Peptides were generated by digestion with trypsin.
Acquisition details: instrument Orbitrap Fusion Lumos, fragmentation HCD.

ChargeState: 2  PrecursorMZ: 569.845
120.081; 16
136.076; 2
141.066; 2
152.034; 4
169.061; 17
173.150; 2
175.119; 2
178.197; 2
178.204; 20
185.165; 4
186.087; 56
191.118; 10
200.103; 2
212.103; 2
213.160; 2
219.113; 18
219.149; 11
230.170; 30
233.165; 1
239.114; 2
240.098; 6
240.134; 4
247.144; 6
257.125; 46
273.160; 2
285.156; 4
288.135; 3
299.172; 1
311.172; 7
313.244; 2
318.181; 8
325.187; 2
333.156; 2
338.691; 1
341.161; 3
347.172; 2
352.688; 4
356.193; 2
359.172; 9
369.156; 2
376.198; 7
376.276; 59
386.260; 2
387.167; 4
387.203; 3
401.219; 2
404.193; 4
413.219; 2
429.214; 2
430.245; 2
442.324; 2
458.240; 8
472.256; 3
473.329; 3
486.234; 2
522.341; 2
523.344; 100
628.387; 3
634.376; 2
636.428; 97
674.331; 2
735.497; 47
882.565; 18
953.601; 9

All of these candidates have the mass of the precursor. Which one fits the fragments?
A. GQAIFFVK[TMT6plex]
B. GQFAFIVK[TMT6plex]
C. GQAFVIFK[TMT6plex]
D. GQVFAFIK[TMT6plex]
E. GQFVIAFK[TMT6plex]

(C)
The counts of b and y ions that match are 5 for A, 6 for B, 9 for C, 5 for D and 5 for E.

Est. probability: 99%
Assignments:
| m/z | ion |
|---|---|
| 376.276 | y1 |
| 523.344 | y2 |
| 636.428 | y3 |
| 735.497 | y4 |
| 882.565 | y5 |
| 953.601 | y6 |
| 186.087 | b2 |
| 257.125 | b3 |
| 404.193 | b4 |
| 169.061 | b2-NH3 |
| 239.114 | b3-H2O |
| 240.098 | b3-NH3 |
| 387.167 | b4-NH3 |
| 486.234 | b5-NH3 |
| 376.198 | a4 |
| 185.165 | internal VI-CO |
| 191.118 | internal AF-CO |
| 200.103 | internal QA |
| 213.160 | internal VI |
| 219.113 | internal AF |
| 219.149 | internal FV-CO |
| 247.144 | internal FV |
| 318.181 | internal AFV |
| 347.172 | internal QAF |
| 120.081 | Imm-F |
| 230.170 | whole tag |